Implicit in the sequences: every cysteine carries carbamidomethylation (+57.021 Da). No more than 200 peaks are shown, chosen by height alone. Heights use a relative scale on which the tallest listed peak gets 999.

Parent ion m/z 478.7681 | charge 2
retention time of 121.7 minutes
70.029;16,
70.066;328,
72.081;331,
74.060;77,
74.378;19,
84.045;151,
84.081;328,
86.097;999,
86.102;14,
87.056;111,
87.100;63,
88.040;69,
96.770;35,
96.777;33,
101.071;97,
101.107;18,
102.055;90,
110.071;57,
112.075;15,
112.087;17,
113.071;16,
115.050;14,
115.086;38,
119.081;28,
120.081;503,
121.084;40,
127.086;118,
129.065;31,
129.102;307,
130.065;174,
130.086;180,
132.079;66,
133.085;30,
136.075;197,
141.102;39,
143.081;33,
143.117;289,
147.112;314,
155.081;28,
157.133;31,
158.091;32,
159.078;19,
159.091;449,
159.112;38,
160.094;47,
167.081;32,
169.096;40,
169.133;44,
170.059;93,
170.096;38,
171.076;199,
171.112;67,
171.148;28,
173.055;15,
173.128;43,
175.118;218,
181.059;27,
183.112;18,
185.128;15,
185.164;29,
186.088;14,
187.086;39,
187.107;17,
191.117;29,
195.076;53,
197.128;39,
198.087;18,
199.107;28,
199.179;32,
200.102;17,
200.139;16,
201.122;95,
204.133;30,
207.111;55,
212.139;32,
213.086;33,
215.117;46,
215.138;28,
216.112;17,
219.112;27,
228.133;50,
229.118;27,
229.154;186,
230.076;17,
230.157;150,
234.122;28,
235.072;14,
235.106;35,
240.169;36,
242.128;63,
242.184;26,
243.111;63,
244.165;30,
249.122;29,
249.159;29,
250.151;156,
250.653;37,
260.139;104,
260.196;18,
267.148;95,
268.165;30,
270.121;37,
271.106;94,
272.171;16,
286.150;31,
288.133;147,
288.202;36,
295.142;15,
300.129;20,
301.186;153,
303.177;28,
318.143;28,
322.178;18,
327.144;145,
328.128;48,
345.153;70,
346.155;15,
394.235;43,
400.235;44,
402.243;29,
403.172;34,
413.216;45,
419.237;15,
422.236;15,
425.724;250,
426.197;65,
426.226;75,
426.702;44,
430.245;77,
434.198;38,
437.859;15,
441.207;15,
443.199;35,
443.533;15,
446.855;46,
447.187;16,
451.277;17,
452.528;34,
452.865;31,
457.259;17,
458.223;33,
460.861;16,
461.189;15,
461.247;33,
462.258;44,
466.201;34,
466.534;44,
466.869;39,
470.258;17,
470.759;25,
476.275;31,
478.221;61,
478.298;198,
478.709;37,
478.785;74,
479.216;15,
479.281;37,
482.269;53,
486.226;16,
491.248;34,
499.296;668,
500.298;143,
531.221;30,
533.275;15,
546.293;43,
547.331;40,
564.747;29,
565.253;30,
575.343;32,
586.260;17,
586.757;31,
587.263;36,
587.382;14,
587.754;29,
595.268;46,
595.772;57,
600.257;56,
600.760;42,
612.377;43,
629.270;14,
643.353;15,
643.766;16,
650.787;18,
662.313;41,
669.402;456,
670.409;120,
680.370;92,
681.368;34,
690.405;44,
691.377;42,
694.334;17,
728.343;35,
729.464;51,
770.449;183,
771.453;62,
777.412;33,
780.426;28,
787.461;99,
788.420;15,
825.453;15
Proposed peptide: WTGIPVQR
Confidence: firm
Modifications: none
Monoisotopic mass: 955.5240 Da
Precursor mass error: -2.4 ppm
Share of listed intensity explained: 38%
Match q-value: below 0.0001
Observed mass: 955.522 Da
Annotated peaks: [(86.097, "L/I immonium"), (499.296, "y(4)"), (669.402, "y(6)"), (159.091, "W immonium"), (72.081, "V immonium"), (70.066, "P immonium"), (175.118, "y(1)"), (770.449, "y(7)"), (250.151, "y(4)^2"), (84.045, "Q-NH3 immonium"), (288.133, "b(2)"), (327.144, "b(3)-H2O"), (500.298, "y(4) 13C"), (670.409, "y(6) 13C"), (260.139, "a(2)"), (101.071, "Q immonium"), (74.060, "T immonium"), (345.153, "b(3)"), (87.100, "L/I immonium 13C"), (771.453, "y(7) 13C"), (482.269, "y(4)-NH3"), (160.094, "W immonium 13C"), (612.377, "y(5)"), (250.653, "y(4)^2 13C"), (270.121, "b(2)-H2O"), (158.091, "y(1)-NH3"), (286.150, "y(2)-NH3"), (268.165, "int GIP"), (402.243, "y(3)"), (303.177, "y(2)"), (470.258, "parent-NH3^2"), (112.087, "R-NH3 immonium"), (346.155, "b(3) 13C")]

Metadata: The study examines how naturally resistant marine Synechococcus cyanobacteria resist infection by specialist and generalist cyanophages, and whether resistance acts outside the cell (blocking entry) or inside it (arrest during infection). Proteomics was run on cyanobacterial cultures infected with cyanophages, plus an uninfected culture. The protein sample was treated with trypsin for digestion. Measured on Q Exactive (HCD).